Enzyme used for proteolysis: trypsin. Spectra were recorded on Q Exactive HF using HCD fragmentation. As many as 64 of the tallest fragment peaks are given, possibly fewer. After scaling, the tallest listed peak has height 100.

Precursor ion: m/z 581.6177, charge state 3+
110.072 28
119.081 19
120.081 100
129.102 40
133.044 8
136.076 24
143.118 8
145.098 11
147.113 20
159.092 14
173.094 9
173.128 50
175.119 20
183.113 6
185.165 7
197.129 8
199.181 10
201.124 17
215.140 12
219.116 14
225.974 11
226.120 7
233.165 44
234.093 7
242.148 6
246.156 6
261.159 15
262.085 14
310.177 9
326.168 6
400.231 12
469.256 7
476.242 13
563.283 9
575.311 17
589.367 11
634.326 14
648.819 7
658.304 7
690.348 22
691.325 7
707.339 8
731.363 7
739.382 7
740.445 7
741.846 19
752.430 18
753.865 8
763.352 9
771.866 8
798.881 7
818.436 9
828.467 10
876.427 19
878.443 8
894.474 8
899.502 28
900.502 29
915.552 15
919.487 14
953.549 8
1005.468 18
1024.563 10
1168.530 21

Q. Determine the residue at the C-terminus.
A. Residue: arginine (R).

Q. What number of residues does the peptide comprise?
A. 14 amino acid residues.

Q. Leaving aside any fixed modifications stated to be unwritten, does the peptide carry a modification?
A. No.

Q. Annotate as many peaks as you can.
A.
175.119 y1
246.156 y2
476.242 y4
690.348 y6
876.427 y7
1005.468 y8
648.819 y10^2
741.846 y12^2
261.159 b2
575.311 b5
1168.530 b9
233.165 a2
120.081 immonium F
136.076 immonium Y
159.092 immonium W

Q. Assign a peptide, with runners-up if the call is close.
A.
  FLADKYEWDVTEAR, 99%

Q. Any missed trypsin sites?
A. The sequence shows 1: after K5.

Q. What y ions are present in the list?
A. y1, y2, y4, y6, y7, y8, y10 and y12.

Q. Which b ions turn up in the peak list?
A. b2, b5 and b9.